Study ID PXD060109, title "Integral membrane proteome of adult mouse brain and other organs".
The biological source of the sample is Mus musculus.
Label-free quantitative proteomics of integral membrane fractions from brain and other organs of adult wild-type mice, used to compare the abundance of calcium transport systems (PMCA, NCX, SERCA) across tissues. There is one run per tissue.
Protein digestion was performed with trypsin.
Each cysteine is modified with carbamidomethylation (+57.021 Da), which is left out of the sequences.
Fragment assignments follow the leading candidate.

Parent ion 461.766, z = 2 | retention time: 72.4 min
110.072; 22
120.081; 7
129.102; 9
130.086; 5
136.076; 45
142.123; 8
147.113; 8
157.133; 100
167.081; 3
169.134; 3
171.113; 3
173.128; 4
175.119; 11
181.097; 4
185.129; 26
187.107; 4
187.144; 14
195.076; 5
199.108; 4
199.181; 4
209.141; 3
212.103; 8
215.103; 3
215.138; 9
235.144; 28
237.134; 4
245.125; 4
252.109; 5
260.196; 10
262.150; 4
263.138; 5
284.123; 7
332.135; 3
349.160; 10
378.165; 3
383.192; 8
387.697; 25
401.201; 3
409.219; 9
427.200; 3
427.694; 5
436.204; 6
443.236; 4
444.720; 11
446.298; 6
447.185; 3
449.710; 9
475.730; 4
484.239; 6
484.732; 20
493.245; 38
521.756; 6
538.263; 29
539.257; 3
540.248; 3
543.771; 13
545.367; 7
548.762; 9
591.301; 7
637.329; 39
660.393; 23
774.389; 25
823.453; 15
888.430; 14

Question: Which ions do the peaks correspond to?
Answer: 129.102: y1-H2O | 130.086: y1-NH3 | 136.076: Imm-Y | 147.113: y1 | 215.138: y4-NH3 2+ | 235.144: a2 | 245.125: b2-H2O | 260.196: y2 | 263.138: b2 | 378.165: b3 | 401.201: int. DVSV | 446.298: y4 | 545.367: y5 | 660.393: y6 | 823.453: y7

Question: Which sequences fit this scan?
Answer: VYDVSVLK (very strong, 99%)